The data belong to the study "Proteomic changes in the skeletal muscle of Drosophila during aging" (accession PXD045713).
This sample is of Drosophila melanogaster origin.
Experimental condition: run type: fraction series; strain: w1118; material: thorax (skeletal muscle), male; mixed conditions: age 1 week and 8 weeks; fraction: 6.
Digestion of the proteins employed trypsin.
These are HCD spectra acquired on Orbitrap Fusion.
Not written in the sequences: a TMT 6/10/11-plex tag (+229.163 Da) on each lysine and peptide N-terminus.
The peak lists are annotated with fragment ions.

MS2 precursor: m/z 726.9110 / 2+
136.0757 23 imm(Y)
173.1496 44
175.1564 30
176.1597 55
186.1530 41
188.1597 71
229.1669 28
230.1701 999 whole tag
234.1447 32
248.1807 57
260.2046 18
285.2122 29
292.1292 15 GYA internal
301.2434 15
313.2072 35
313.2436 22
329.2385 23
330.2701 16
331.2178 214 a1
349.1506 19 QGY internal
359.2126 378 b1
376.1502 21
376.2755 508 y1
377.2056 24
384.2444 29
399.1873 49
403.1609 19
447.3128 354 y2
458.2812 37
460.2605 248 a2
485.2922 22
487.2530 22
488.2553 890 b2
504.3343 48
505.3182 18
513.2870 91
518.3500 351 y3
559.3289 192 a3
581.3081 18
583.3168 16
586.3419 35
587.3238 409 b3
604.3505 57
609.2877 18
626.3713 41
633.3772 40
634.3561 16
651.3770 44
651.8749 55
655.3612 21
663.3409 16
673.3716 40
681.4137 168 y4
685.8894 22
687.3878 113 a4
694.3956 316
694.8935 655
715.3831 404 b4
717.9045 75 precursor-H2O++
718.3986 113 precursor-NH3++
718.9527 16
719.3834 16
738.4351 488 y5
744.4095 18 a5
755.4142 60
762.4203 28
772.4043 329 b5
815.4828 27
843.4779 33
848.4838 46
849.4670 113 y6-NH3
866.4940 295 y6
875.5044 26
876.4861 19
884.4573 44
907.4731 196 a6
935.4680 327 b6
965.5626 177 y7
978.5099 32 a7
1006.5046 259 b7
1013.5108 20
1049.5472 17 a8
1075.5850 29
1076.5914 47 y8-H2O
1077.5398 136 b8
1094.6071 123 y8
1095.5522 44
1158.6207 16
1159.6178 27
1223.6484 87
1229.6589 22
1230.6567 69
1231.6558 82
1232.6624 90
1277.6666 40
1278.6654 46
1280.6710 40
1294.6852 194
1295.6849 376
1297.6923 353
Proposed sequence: EEVQGYAAK
Confidence in the match: 99%
Next best: nothing close
Mass error: +3.3 ppm | Share of listed intensity explained: 66% | Bond coverage: 8 of 8 | Residues the ladder does not order: none
Probable second peptide in the scan: M[+15.9949]AELEEQK [z=2] - y2 504.33, y3 633.38, y4 762.42, y5 875.50, y7 1075.59